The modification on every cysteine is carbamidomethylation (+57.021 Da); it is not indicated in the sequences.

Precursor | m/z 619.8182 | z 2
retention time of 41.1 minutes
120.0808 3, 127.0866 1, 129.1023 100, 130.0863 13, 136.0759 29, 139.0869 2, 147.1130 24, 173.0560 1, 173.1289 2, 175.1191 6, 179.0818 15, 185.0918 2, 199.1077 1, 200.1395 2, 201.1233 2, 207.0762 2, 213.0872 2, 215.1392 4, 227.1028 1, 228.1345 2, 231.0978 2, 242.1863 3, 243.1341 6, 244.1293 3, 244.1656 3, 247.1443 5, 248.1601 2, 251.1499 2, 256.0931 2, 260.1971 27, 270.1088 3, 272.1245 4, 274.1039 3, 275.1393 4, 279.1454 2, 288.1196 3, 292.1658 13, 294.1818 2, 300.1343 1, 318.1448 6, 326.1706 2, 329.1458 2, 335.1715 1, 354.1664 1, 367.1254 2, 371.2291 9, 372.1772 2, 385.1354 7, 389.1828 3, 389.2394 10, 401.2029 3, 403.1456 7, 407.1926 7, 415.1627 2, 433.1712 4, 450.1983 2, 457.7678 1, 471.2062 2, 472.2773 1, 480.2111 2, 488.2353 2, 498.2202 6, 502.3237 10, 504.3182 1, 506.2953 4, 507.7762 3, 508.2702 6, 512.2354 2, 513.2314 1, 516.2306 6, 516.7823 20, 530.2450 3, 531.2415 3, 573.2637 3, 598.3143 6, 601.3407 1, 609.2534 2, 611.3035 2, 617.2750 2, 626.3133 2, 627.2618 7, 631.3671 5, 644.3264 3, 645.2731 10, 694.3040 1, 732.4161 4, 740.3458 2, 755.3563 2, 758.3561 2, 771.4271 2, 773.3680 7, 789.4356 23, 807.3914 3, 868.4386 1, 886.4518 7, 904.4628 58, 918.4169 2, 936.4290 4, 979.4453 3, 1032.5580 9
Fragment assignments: 129.1023: y1-H2O, 130.0863: y1-NH3, 136.0759: imm. Y, 147.1130: y1, 173.0560: DG internal, 179.0818: a1, 207.0762: b1, 213.0872: TE-H2O internal, 215.1392: EL-CO internal, 231.0978: TE internal, 242.1863: y2-H2O, 243.1341: EL internal, 244.1293: KD internal, 256.0931: DGT-H2O internal, 260.1971: y2, 270.1088: GTE-H2O internal, 274.1039: DGT internal, 288.1196: GTE internal, 318.1448: b2-NH3, 335.1715: b2, 354.1664: ELE-H2O internal, 371.2291: y3-H2O, 372.1772: ELE internal, 389.2394: y3, 401.2029: GTEL internal, 403.1456: DGTE internal, 433.1712: b3-NH3, 450.1983: b3, 502.3237: y4, 507.7762: y9-H2O++, 508.2702: y9-NH3++, 516.7823: y9++, 611.3035: precursor-NH3++, 631.3671: y5, 732.4161: y6, 771.4271: y7-H2O, 789.4356: y7, 886.4518: y8-H2O, 904.4628: y8, 979.4453: b8, 1032.5580: y9
Best hit: [Carbamyl]-YKDGTELELK
Probability: 99%
Share of listed intensity explained: 71%; Protein: Delta(14)-sterol reductase LBR (LBR, Q14739); Taxon: Homo sapiens; Order not shown by the fragments: none

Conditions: The sample was sourced from Homo sapiens. Conditions of this sample: clinical group: histologically normal; time: adult; material: CD4+ T cells; extract: basic reversed-phase peptide fractionation; method: basic reversed-phase fractionation, LTQ Orbitrap Elite; fraction: 12. Enzyme used for proteolysis: trypsin. Ion dissociation was performed by HCD.